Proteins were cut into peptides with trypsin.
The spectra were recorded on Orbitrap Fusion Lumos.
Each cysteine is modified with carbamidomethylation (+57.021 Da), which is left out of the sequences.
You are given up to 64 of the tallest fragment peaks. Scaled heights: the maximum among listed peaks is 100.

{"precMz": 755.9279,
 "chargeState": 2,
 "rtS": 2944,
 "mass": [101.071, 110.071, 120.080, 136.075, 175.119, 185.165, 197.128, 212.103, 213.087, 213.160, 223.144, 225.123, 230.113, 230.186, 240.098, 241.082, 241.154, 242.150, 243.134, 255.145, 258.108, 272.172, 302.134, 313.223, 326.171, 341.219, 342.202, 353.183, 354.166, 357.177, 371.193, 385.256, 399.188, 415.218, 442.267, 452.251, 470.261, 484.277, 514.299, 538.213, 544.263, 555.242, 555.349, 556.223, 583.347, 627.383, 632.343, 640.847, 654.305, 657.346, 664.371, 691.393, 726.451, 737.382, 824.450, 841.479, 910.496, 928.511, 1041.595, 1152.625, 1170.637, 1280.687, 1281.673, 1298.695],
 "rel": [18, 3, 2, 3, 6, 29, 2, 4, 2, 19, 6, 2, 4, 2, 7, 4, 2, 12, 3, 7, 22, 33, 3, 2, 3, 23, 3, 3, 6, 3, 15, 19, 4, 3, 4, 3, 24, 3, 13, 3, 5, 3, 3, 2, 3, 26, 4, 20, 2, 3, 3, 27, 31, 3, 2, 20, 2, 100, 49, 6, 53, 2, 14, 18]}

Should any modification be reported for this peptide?
Modifications to report: none.

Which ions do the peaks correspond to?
[(175.119, "y1 +R"), (272.172, "y2 +P"), (385.256, "y3 +I"), (514.299, "y4 +E"), (627.383, "y5 +L"), (726.451, "y6 +V"), (841.479, "y7 +D"), (928.511, "y8 +S"), (1041.595, "y9 +I"), (1170.637, "y10 +E"), (1298.695, "y11 +Q"), (213.160, "b2 +VL"), (341.219, "b3 +Q"), (470.261, "b4 +E"), (583.347, "b5 +I"), (255.145, "y2-NH3"), (824.450, "y7-NH3"), (910.496, "y8-H2O"), (1152.625, "y10-H2O"), (1280.687, "y11-H2O"), (1281.673, "y11-NH3"), (640.847, "y11-H2O^2"), (452.251, "b4-H2O"), (185.165, "a2"), (313.223, "a3"), (442.267, "a4"), (555.349, "a5"), (225.123, "EI-H2O internal"), (230.113, "QE-CO internal"), (240.098, "QE-H2O internal"), (242.150, "LQ internal"), (243.134, "EI internal"), (258.108, "QE internal"), (302.134, "SDV internal"), (342.202, "VLE internal"), (353.183, "LQE-H2O internal"), (371.193, "LQE internal"), (415.218, "ISDV internal"), (484.277, "LQEI internal"), (101.071, "Q immonium")]

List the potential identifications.
VLQEISDVLEIPR
Probability: 99%
Could also be: none close

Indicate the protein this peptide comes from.
NadR/Ttd14 AAA domain-containing protein (PI172_1099, A0AAD1F799), residues 191 to 203; number of other genes with the same peptide: 8.

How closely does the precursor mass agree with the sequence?
Calc. m/z 755.9274, error +0.7 ppm.